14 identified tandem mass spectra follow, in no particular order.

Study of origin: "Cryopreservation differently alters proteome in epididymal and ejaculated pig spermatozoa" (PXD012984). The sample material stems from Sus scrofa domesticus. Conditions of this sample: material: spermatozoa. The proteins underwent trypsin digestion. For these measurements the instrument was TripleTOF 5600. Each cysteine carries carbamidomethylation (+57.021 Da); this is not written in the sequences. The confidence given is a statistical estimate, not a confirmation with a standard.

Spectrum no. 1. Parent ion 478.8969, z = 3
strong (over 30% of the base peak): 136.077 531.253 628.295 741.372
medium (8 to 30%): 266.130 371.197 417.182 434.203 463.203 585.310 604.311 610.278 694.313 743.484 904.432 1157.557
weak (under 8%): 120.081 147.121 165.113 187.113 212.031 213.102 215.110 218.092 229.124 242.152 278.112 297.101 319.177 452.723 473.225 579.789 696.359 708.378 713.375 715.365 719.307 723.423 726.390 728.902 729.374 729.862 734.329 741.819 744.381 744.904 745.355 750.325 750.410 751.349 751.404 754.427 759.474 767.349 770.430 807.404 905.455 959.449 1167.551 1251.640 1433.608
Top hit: HGQGTFIYPDGSR [90%]
Fragment assignments: 120.08 immonium F; 136.08 immonium Y; 266.13 y5(2+); 319.18 y3; 417.18 y4-NH3; 434.20 y4; 452.72 b8(2+); 463.20 b5-H2O; 473.23 prec-NH3(3+); 531.25 y5; 610.28 b6-H2O; 628.30 b6; 694.31 y6; 713.38 a7; 741.37 b7; 807.40 y7; 904.43 b8

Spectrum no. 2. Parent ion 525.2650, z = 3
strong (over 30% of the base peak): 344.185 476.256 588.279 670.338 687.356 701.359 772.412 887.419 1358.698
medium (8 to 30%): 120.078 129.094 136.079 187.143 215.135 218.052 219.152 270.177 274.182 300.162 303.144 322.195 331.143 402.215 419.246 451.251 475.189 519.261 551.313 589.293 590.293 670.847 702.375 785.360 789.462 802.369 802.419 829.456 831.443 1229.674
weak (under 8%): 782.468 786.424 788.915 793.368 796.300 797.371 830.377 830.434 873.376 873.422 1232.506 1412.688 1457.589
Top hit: KECGILADPNGPFR [99%]
Fragment assignments: 120.08 immonium F; 331.14 internal CGI; 344.19 y6(2+); 402.22 y3-NH3; 419.25 y3; 475.19 b4; 476.26 y4; 519.26 prec-H2O(3+); 588.28 b5; 590.29 y5; 670.34 y6-NH3; 687.36 y6; 701.36 b6; 772.41 b7; 785.36 y7-NH3; 802.37 y7; 873.42 y8; 887.42 b8

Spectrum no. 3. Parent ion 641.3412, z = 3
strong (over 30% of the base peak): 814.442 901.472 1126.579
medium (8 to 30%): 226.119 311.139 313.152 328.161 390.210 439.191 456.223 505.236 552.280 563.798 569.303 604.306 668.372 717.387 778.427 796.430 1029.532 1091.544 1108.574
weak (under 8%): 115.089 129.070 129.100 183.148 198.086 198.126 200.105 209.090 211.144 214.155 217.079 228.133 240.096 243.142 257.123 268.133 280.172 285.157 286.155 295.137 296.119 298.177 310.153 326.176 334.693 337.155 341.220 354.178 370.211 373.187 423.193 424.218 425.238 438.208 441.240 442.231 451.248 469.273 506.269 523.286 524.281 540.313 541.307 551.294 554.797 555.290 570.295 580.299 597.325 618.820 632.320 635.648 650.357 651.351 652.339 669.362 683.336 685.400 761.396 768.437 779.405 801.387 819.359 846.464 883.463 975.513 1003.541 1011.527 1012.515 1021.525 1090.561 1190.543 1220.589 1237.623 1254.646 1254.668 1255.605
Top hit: QAQQIVQPQSPLVDSQR [99%]
Fragment assignments: 183.15 internal PL-CO; 198.13 internal QP-CO; 200.11 b2; 211.14 internal PL; 226.12 internal QP; 228.13 internal VQ; 257.12 internal QQ; 295.14 internal PQS-H2O; 298.18 internal SPL; 310.15 b3-H2O; 311.14 b3-NH3; 313.15 internal PQS; 328.16 b3; 341.22 internal QIV; 354.18 internal QPQ; 370.21 internal QQI; 373.19 y3-NH3; 390.21 y3; 425.24 internal PLVD; 438.21 b4-H2O; 439.19 b4-NH3; 442.23 y8-H2O(2+); 456.22 b4; 505.24 y4; 506.27 y9-H2O(2+); 523.29 internal PQSPL; 541.31 a5; 551.29 b5-H2O; 552.28 b5-NH3; 554.80 y10-H2O(2+); 563.80 y10(2+); 569.30 b5; 604.31 y5; 618.82 y11-H2O(2+); 650.36 b6-H2O; 651.35 b6-NH3; 668.37 b6; 717.39 y6; 768.44 a7; 778.43 b7-H2O; 779.41 b7-NH3; 796.43 b7; 814.44 y7; 883.46 y8-H2O; 901.47 y8; 1003.54 b9-H2O; 1011.53 y9-H2O; 1012.52 y9-NH3; 1029.53 y9; 1090.56 b10-H2O; 1091.54 b10-NH3; 1108.57 b10; 1126.58 y10; 1237.62 y11-NH3; 1254.65 y11

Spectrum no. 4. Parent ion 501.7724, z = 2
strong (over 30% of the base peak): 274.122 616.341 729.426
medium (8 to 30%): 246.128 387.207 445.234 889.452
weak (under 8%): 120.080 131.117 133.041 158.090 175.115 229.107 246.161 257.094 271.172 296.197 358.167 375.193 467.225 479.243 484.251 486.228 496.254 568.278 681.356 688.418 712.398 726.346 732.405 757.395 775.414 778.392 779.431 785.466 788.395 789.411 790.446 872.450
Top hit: LCLLQEAR [99%]
Fragment assignments: 158.09 y1-NH3; 246.13 a2; 246.16 y2; 274.12 b2; 358.17 y3-NH3; 375.19 y3; 387.21 b3; 445.23 y7(2+); 486.23 y4-NH3; 616.34 y5; 712.40 y6-NH3; 729.43 y6; 757.40 b6; 889.45 y7

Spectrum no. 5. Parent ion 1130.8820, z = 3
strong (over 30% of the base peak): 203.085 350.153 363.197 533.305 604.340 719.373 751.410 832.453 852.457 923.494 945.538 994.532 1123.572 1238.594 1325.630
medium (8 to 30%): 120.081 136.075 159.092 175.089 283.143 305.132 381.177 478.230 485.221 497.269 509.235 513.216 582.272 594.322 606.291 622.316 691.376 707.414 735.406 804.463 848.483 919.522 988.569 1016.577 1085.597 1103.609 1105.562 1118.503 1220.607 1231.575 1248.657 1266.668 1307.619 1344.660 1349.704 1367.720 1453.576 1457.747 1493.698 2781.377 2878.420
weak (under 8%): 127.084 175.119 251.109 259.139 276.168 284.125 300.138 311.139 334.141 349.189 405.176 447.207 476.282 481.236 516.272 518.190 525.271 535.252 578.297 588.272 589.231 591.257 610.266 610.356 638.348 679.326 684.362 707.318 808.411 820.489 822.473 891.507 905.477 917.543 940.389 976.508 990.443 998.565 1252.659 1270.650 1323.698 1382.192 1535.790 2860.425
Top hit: AMFYPPPGEGALLLASYTWSDEAATFAGLSTR [99%]
Fragment assignments: 120.08 immonium F; 136.08 immonium Y; 159.09 immonium W; 175.09 a2; 175.12 y1; 203.09 b2; 259.14 y2-NH3; 276.17 y2; 283.14 internal FY-CO; 284.13 internal PGE; 311.14 internal FY; 349.19 internal PPPG; 350.15 b3; 363.20 y3; 381.18 internal PPGE; 476.28 y4; 478.23 internal PPPGE; 485.22 a4; 509.24 internal PPGEGA; 513.22 b4; 516.27 y5-NH3; 518.19 internal WSDE; 533.31 y5; 535.25 internal PPPGEG; 582.27 a5; 604.34 y6; 610.27 b5; 679.33 a6; 707.32 b6; 751.41 y7; 852.46 y8; 905.48 y9-H2O; 923.49 y9; 976.51 y10-H2O; 990.44 b9; 994.53 y10; 1105.56 y11-H2O; 1118.50 b11; 1123.57 y11; 1231.58 b12; 1238.59 y12; 1307.62 y13-H2O; 1325.63 y13; 1344.66 b13; 1382.19 y27-H2O(2+); 1457.75 b14; 1493.70 y14-H2O; 2781.38 y27; 2860.43 y28-H2O; 2878.42 y28

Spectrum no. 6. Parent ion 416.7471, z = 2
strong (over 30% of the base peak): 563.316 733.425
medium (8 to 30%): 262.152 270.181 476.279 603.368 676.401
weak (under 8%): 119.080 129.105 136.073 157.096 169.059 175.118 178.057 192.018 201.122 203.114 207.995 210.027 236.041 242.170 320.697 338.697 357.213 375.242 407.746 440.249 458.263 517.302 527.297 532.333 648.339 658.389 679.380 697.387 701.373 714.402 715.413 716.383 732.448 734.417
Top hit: VGLSTISR [99%]
Fragment assignments: 157.10 b2; 175.12 y1; 201.12 internal LS; 262.15 y2; 270.18 b3; 338.70 y6(2+); 357.21 b4; 375.24 y3; 407.75 prec-H2O(2+); 440.25 b5-H2O; 458.26 b5; 476.28 y4; 563.32 y5; 658.39 b7; 676.40 y6; 715.41 y7-H2O; 716.38 y7-NH3; 733.43 y7

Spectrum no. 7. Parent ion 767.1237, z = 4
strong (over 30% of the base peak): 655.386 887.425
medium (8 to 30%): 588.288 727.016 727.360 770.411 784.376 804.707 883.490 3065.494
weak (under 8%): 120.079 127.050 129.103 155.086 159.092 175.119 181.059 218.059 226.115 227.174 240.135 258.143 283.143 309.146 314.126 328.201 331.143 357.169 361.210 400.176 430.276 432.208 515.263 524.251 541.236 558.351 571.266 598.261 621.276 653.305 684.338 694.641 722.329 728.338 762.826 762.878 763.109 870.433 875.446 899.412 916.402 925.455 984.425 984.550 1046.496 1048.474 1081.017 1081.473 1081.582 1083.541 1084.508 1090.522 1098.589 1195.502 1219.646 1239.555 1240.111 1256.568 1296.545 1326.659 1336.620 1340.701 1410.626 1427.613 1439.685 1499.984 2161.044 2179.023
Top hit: KECGILADPNGPFRDCHNTLDPQGVVR [90%]
Fragment assignments: 120.08 immonium F; 175.12 y1; 218.06 internal CG; 227.17 internal IL; 240.14 b2-H2O; 258.14 b2; 328.20 y6(2+); 331.14 internal CGI; 430.28 y4; 588.29 b5; 655.39 y6; 684.34 b6-NH3; 694.64 b18(3+); 727.02 y19(3+); 728.34 b19(3+); 762.88 prec-NH3(4+); 770.41 y7; 883.49 y8; 887.43 b8; 984.55 y9; 1081.02 y19-H2O(2+); 1081.58 y10-NH3; 1098.59 y10; 2161.04 y19-H2O; 2179.02 y19

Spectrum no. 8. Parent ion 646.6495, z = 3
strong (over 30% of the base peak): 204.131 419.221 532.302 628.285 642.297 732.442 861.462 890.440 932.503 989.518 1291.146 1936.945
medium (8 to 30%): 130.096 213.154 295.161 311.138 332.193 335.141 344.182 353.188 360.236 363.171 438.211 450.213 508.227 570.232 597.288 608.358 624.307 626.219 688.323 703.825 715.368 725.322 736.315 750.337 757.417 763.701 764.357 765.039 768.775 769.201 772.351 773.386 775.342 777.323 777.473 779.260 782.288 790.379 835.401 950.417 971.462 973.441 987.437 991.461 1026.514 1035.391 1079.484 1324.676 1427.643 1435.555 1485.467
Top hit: TDKDKSDSEAESIISQGK [90%]
Fragment assignments: 204.13 y2; 332.19 y3; 419.22 y4; 532.30 y5; 703.83 b13(2+); 772.35 b7-H2O; 861.46 y8; 932.50 y9

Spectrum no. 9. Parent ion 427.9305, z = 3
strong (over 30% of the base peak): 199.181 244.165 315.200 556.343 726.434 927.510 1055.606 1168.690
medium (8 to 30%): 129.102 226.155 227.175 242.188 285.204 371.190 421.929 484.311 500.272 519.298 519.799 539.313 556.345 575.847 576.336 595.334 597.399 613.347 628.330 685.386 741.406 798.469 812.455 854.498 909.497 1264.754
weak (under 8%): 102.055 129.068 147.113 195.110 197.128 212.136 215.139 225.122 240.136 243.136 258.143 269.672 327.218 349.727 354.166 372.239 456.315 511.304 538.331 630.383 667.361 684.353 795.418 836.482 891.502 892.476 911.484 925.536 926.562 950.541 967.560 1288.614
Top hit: LLKELEQLAPK [99%]
Fragment assignments: 102.06 immonium E; 129.10 y1-H2O; 147.11 y1; 199.18 a2; 215.14 internal EL-CO; 225.12 internal EL-H2O; 226.16 y2-H2O; 227.18 b2; 243.14 internal EL; 244.17 y2; 258.14 internal KE; 315.20 y3; 371.19 internal LEQ; 421.93 prec-H2O(3+); 456.32 a4; 484.31 b4; 500.27 internal KELE; 511.30 b9-NH3(2+); 519.30 y9-H2O(2+); 519.80 y9-NH3(2+); 539.31 y5-NH3; 556.35 y5; 575.85 y10-H2O(2+); 576.34 y10-NH3(2+); 597.40 b5; 685.39 y6; 726.43 b6; 798.47 y7; 836.48 b7-H2O; 854.50 b7; 909.50 y8-H2O; 927.51 y8; 950.54 b8-NH3; 1055.61 y9; 1168.69 y10

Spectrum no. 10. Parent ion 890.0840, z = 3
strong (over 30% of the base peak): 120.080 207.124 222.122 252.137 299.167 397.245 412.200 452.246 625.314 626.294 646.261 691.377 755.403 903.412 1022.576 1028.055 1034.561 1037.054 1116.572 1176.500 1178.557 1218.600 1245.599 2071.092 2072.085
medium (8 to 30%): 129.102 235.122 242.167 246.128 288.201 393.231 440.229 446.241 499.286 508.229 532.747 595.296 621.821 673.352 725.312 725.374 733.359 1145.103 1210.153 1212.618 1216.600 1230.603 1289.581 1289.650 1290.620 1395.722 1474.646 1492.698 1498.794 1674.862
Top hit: FPSLVPHQQCGQLCLYDWYTR [90%]
Fragment assignments: 120.08 immonium F; 625.31 y4; 626.29 b11(2+); 903.41 y6; 1034.56 b9; 1176.50 y8; 1289.58 y9

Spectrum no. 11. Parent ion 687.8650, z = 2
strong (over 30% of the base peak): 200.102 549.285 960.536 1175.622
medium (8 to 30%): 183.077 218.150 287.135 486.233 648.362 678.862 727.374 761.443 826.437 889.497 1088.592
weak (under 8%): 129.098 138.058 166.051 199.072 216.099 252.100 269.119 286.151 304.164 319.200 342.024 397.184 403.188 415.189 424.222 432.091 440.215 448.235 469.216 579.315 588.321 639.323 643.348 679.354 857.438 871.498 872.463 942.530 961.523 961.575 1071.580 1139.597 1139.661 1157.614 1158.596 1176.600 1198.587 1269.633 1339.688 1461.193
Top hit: AQSQAQLVTETAK [99%]
Fragment assignments: 183.08 b2-NH3; 200.10 b2; 216.10 internal QS; 218.15 y2; 287.14 b3; 319.20 y3; 397.18 b4-H2O; 415.19 b4; 448.24 y4; 486.23 b5; 549.29 y5; 579.32 y11-H2O(2+); 588.32 y11(2+); 643.35 y12-H2O(2+); 648.36 y6; 678.86 prec-H2O(2+); 679.35 prec-NH3(2+); 727.37 b7; 761.44 y7; 826.44 b8; 871.50 y8-H2O; 872.46 y8-NH3; 889.50 y8; 942.53 y9-H2O; 960.54 y9; 1071.58 y10-NH3; 1088.59 y10; 1157.61 y11-H2O; 1158.60 y11-NH3; 1175.62 y11

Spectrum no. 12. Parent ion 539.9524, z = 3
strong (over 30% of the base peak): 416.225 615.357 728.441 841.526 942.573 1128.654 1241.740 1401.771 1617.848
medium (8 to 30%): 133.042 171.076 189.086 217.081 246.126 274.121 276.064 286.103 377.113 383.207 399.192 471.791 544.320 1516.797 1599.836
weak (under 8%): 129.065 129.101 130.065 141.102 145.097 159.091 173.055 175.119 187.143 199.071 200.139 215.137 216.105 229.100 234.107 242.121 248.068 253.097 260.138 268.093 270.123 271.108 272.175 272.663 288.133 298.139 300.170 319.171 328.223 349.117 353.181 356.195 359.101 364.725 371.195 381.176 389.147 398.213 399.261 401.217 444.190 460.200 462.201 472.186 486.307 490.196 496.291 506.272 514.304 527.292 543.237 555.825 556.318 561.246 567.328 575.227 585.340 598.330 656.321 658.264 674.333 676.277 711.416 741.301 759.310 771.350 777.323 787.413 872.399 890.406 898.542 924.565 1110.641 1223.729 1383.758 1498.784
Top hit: TDCIWTILAKPGSR [99%]
Fragment assignments: 133.04 immonium C(cam); 159.09 immonium W; 175.12 y1; 187.14 internal TI-CO; 189.09 a2; 199.07 b2-H2O; 200.14 internal AK; 215.14 internal TI; 217.08 b2; 246.13 internal CI-CO; 248.07 internal DC-CO; 260.14 internal WT-CO; 270.12 internal WT-H2O; 272.18 internal IW-CO; 272.66 y5(2+); 274.12 internal CI; 276.06 internal DC; 288.13 internal WT; 300.17 internal IW; 319.17 y3; 328.22 internal TIL; 349.12 a3; 359.10 b3-H2O; 364.73 y7(2+); 377.11 b3; 383.21 internal IWT-H2O; 389.15 internal DCI; 398.21 y4-H2O; 399.26 internal TILA; 401.22 internal IWT; 416.23 y4; 460.20 internal CIW; 462.20 a4; 471.79 y9(2+); 472.19 b4-H2O; 490.20 b4; 506.27 y13(3+); 514.30 internal IWTI; 527.29 y5-NH3; 544.32 y5; 555.83 y10-H2O(2+); 556.32 y10-NH3(2+); 561.25 internal CIWT; 575.23 internal DCIW; 598.33 y6-NH3; 615.36 y6; 658.26 b5-H2O; 676.28 b5; 711.42 y7-NH3; 728.44 y7; 759.31 b6-H2O; 777.32 b6; 841.53 y8; 872.40 b7-H2O; 890.41 b7; 924.57 y9-H2O; 942.57 y9; 1110.64 y10-H2O; 1128.65 y10; 1223.73 y11-H2O; 1241.74 y11; 1383.76 y12-H2O; 1401.77 y12; 1498.78 y13-H2O; 1516.80 y13; 1617.85 prec

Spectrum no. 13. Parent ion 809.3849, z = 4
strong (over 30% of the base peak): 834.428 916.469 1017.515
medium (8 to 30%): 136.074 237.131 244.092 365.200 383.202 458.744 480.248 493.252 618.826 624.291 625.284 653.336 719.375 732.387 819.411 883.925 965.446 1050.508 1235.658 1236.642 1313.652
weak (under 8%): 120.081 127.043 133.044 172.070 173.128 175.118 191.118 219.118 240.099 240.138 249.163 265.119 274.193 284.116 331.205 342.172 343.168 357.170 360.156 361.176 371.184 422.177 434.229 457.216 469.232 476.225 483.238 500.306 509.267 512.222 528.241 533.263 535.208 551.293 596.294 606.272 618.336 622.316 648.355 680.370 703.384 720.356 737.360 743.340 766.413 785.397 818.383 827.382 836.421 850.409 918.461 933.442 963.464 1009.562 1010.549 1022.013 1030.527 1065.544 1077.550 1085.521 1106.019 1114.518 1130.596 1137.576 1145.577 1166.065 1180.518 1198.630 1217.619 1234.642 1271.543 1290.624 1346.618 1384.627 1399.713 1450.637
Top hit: VHQQMPLPPGLDPAAMTCCLTPSGQLCVR [90%]
Fragment assignments: 133.04 immonium C(cam); 175.12 y1; 237.13 b2; 361.18 b6(2+); 365.20 b3; 458.74 y8(2+); 476.23 b4-NH3; 493.25 b4; 509.27 y9(2+); 596.29 a5; 606.27 b5-H2O; 624.29 b5; 732.39 y6; 819.41 y7; 834.43 b7; 883.93 b17-H2O(2+); 916.47 y8; 1017.52 y9; 1130.60 y10; 1198.63 b11; 1290.62 y11; 1313.65 b12; 1450.64 y12

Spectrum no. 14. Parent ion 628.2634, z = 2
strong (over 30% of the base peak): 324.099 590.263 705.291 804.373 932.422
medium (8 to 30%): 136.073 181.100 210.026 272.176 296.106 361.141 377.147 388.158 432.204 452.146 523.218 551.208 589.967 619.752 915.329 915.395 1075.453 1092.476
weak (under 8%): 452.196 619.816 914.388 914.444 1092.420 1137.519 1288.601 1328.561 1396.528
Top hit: YCQVDASCPR [99%]
Fragment assignments: 136.07 immonium Y; 272.18 y2; 296.11 a2; 324.10 b2; 432.20 y3; 590.26 y5; 619.75 prec-NH3(2+); 705.29 y6; 804.37 y7; 915.40 y8-NH3; 932.42 y8; 1092.48 y9